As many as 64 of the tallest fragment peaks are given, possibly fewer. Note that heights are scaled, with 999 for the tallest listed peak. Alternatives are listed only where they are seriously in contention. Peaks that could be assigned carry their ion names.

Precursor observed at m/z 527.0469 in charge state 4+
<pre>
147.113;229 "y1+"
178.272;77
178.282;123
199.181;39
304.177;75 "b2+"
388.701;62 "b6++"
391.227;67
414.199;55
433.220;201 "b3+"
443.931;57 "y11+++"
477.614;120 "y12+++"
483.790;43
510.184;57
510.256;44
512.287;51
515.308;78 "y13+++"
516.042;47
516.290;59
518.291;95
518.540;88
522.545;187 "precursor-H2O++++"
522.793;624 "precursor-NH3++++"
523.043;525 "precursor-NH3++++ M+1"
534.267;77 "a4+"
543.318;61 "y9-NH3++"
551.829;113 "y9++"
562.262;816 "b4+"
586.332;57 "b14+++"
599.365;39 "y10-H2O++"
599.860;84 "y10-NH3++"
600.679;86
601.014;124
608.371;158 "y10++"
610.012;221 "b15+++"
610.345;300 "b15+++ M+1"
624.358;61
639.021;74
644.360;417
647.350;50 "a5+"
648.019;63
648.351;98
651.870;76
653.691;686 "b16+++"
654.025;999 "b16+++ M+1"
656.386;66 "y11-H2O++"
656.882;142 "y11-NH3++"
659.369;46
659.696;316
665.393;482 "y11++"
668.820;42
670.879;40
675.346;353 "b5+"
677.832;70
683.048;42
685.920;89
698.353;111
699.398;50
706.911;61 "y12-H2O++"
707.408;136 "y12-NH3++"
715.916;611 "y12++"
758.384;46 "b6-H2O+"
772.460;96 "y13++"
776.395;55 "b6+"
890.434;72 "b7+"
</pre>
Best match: RFEELTNLIRTIRNAMK
Posterior probability: 0.99
Modifications: none; Formula: C91H157N29O26S; Error: +0.5 ppm; Matched intensity: 75%; Neutral mass: 2104.158 Da; Order taken from the database: R1-F2, I9-N14

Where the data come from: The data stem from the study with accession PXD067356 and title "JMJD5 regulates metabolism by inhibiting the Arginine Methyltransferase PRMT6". Species listed for the study: Homo sapiens and Mus musculus. Sample details: genotype: JMJD5 wild type. The proteins were cleaved with trypsin. Acquired on Orbitrap Fusion Lumos with HCD.